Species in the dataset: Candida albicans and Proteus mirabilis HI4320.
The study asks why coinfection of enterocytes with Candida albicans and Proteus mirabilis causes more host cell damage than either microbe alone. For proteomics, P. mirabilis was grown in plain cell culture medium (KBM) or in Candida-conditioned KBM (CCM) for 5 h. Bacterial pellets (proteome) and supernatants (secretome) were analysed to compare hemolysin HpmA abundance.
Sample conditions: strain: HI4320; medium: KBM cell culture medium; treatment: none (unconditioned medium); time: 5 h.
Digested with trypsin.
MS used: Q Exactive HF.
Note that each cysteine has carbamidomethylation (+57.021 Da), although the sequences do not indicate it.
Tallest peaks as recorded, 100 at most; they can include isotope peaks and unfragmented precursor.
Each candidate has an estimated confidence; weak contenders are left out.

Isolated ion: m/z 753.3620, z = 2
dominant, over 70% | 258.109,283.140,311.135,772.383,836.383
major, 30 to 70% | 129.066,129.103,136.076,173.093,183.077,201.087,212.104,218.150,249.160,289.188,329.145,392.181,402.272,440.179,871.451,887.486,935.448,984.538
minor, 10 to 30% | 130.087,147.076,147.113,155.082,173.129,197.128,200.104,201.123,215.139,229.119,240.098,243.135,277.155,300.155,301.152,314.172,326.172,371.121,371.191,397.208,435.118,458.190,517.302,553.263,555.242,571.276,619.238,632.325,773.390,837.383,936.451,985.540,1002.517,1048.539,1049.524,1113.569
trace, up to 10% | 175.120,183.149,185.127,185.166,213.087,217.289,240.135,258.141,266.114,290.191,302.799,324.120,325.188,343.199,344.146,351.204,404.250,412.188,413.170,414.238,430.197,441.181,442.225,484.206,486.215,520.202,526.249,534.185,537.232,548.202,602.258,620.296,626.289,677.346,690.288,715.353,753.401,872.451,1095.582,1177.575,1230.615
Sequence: EAGAELVGM(+15.99)DDLAAK
Certainty: near certain
Also possible: none close
Formula: C62H104N16O25S
Calculated mass: 1504.7079 Da
Matched intensity: 66%
Bonds covered: 12 of 14
Protein: Large ribosomal subunit protein uL1 (rplA, B4EYV2)
Fragment annotation:
| m/z | ion |
|---|---|
| 129.066 | int(AG) |
| 129.103 | y1-H2O+ |
| 130.087 | y1-NH3+ |
| 147.113 | y1+ |
| 173.093 | a2+ |
| 183.077 | b2-H2O+ |
| 185.127 | int(LA) |
| 200.104 | int(AGA) |
| 201.087 | b2+ |
| 201.123 | y2-NH3+ |
| 215.139 | int(EL-CO) |
| 218.150 | y2+ |
| 229.119 | int(DL) |
| 240.098 | b3-H2O+ |
| 243.135 | int(EL) |
| 258.109 | b3+ |
| 289.188 | y3+ |
| 290.191 | y3+ 13C |
| 300.155 | int(DLA) |
| 301.152 | a4+ |
| 311.135 | b4-H2O+ |
| 314.172 | int(AEL) |
| 329.145 | b4+ |
| 344.146 | int(DDL) |
| 371.191 | int(GAEL) |
| 402.272 | y4+ |
| 430.197 | a5+ |
| 435.118 | int(GM(+15.99)DD) |
| 440.179 | b5-H2O+ |
| 441.181 | b5-H2O+ 13C |
| 458.190 | b5+ |
| 517.302 | y5+ |
| 553.263 | b6-H2O+ |
| 571.276 | b6+ |
| 632.325 | y6+ |
| 772.383 | y8-CH4SO+ |
| 773.390 | y8-CH4SO+ 13C |
| 836.383 | y8+ |
| 837.383 | y8+ 13C |
| 871.451 | y9-CH4SO+ |
| 872.451 | y9-CH4SO+ 13C |
| 935.448 | y9+ |
| 936.451 | y9+ 13C |
| 984.538 | y10-CH4SO+ |
| 985.540 | y10-CH4SO+ 13C |
| 1048.539 | y10+ |
| 1177.575 | y11+ |
| 1230.615 | y12-H2O+ |